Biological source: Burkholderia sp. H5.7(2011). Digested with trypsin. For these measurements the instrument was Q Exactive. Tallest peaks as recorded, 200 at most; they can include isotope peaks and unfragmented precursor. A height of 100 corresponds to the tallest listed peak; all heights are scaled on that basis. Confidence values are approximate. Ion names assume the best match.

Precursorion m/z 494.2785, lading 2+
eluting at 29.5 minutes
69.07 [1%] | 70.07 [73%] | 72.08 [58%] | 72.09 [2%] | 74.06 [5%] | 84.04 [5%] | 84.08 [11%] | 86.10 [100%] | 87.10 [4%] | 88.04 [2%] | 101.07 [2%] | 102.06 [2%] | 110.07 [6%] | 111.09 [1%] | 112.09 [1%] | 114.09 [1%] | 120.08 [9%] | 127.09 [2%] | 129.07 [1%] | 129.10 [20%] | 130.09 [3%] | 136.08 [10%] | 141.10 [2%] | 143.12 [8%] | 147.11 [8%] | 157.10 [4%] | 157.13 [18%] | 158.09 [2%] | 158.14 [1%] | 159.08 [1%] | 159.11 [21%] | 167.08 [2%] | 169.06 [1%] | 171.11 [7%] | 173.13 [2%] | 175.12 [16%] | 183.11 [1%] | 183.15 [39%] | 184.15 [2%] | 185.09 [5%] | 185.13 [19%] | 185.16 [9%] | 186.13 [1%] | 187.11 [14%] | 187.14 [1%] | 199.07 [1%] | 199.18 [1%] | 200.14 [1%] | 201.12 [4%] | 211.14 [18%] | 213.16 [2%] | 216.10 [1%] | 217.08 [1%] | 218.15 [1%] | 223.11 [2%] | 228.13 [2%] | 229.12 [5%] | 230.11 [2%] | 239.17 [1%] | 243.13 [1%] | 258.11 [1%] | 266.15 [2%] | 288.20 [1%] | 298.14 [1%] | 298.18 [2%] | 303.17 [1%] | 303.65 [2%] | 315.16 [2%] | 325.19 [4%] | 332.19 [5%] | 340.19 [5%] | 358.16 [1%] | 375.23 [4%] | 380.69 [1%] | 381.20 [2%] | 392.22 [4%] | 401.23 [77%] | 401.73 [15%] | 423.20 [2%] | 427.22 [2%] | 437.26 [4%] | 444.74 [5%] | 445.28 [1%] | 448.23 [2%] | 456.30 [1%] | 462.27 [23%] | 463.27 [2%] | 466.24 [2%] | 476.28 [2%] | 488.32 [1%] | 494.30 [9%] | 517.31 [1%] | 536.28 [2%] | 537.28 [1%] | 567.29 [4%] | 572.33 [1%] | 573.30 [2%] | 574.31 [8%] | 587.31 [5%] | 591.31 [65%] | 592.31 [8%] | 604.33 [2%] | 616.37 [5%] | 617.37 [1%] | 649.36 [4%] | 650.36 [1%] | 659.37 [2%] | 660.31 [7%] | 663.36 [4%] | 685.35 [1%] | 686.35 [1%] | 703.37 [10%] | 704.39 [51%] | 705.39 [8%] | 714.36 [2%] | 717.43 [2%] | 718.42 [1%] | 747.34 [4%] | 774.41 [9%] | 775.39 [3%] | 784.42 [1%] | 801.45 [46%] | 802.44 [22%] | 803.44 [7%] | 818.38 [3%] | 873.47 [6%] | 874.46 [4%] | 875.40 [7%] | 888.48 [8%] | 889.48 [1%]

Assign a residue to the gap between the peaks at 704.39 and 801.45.
With a residue mass of 97.05, proline (P) matches the gap of 97.06.

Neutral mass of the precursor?
Neutral mass: 986.542 Da; formula: (m/z − 1.00728) × 2.

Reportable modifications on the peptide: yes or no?
No, none to report.

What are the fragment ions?
175.12 → y(1)
288.20 → y(2)
375.23 → y(3)
462.27 → y(4)
591.31 → y(5)
704.39 → y(6)
801.45 → y(7)
401.23 → y(7) 2+
888.48 → y(8)
444.74 → y(8) 2+
187.11 → b(2)
158.09 → y(1)-NH3
573.30 → y(5)-H2O
784.42 → y(7)-NH3
392.22 → y(7)-H2O 2+
266.15 → b(3)-H2O
159.11 → a(2)
157.10 → int(SP-CO)
167.08 → int(SP-H2O)
173.13 → int(SI-CO)
183.11 → int(SI-H2O)
183.15 → int(PL-CO)
185.09 → int(SP)
199.07 → int(ES-H2O)
201.12 → int(SI)
211.14 → int(PL)
217.08 → int(ES)
298.18 → int(SPL)
340.19 → int(PLE)
427.22 → int(SPLE)
70.07 → imm P
72.08 → imm V
84.04 → imm E-H2O
86.10 → imm L/I
102.06 → imm E
112.09 → imm R-NH3
87.10 → imm L/I isotope
184.15 → int(PL-CO) isotope
401.73 → y(7) 2+ isotope
463.27 → y(4) isotope
592.31 → y(5) isotope
705.39 → y(6) isotope
889.48 → y(8) isotope

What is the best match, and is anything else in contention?
VSPLESSIR
Probability correct: 0.99
Apparently also in the isolation window: LAVEEINAK, charge 2, m/z 493.78; its peaks: y(1) 147.11, b(2) 185.13, y(2) 218.15, y(3) 332.19, y(4) 445.28, y(6) 703.37, y(8) 873.47